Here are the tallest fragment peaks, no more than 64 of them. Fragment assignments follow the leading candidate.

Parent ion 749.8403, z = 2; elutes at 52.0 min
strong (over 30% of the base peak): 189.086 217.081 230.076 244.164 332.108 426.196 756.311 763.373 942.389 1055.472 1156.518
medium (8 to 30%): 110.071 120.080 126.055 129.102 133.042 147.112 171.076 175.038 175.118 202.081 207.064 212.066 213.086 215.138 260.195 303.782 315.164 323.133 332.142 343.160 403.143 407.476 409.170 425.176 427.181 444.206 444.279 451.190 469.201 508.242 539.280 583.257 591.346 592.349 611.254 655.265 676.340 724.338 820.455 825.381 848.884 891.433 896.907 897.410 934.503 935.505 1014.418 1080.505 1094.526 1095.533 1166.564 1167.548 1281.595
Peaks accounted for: y3 +PSE at 332.142, y4 +H at 469.201, y6 +AD at 655.265, y7 +T at 756.311, y8 +W at 942.389, y9 +L at 1055.472, y10 +T at 1156.518, b2 +DN at 230.076, b3 +L at 343.160, b4 +T at 444.206, y2-H2O at 217.081, y4-H2O at 451.190, b2-H2O at 212.066, b4-H2O at 426.196, b4-NH3 at 427.181, b5-H2O at 539.280, a2 at 202.081, a3 at 315.164, internal LT at 215.138, internal TADH at 425.176, imm H at 110.071
Suggested sequence: DNLTLWTADHPSE, 99%
Modifications: none; Precursor mass error: -5.0 ppm; Bonds covered: 8 of 12; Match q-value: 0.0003; Measured neutral mass: 1497.666 Da; Specificity: one end was not made by the enzyme; Stretches of unproven order: D1-N2, A8-D9, P11-E13

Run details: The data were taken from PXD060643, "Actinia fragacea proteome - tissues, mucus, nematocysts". The specimen is from Actinia fragacea. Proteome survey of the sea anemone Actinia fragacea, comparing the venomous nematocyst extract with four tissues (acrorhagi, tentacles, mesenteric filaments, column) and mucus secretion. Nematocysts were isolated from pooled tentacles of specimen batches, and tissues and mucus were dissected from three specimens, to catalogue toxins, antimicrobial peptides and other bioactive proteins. Protease used: trypsin. Spectra were acquired by HCD fragmentation; the instrument was Q Exactive HF.